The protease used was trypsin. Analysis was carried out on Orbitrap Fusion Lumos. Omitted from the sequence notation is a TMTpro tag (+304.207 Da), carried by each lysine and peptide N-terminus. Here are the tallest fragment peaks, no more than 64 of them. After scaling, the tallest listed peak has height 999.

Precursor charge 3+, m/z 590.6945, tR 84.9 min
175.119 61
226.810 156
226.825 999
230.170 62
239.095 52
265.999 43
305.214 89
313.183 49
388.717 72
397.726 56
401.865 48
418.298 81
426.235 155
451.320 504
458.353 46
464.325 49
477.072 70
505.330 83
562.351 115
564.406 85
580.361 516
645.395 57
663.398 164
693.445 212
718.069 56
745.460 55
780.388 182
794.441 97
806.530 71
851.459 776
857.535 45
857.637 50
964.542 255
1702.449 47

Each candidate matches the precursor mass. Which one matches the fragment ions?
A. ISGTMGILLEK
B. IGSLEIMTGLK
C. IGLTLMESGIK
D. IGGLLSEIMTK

ISGTMGILLEK (A). The b and y ion matches total 11 for A, 4 for B, 3 for C and 2 for D.

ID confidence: almost certain, 99%
Peak annotations:
b6	851.459
y2	580.361
y1	451.320
b7	964.542
y3	693.445
b4	663.398
b3	562.351
b5	794.441
whole tag	305.214
b2	505.330
b1	418.298
y4	806.530